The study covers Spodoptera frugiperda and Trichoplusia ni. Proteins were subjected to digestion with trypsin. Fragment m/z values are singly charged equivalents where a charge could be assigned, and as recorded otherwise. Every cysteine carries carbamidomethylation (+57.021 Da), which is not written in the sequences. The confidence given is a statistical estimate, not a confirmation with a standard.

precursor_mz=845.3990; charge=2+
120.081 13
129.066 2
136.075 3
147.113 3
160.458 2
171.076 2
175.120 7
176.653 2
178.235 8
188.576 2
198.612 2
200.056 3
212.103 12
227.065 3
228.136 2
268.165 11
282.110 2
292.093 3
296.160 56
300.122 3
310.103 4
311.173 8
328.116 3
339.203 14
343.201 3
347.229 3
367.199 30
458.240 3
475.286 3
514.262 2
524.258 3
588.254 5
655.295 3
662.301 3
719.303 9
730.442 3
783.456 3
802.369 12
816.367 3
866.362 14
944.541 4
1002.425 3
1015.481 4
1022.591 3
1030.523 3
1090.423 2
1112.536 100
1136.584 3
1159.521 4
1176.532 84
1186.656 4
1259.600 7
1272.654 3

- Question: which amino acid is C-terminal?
  Arginine, written R.

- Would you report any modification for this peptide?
  Yes; cyclisation to pyroglutamate on the N-terminus and oxidation on M12.

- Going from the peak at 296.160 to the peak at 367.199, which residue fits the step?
  A difference of 71.039 is observed; it matches alanine (A), residue mass 71.037.

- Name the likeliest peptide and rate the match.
  [Gln->pyro-Glu]-QLAAFPNVFMHM[Oxidation]ER
Posterior probability: 95%
Not ruled out: none in contention

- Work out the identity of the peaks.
  y9-64 at 1112.54, y9 at 1176.53, b3 at 296.16, b4 at 367.20, y6 at 866.36, a4 at 339.20, F immonium at 120.08, PN internal at 212.10, y6-64 at 802.37, a3 at 268.17, y5 at 719.30, PNV internal at 311.17, y1 at 175.12, y10-64 at 1259.60, y4 at 588.25, y8-64 at 1015.48, y9-17 at 1159.52, y4-64 at 524.26, y10(2+) at 662.30, y5-64 at 655.30, FPNV internal at 458.24, b5 at 514.26

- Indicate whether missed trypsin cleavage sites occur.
  Missed sites: 0.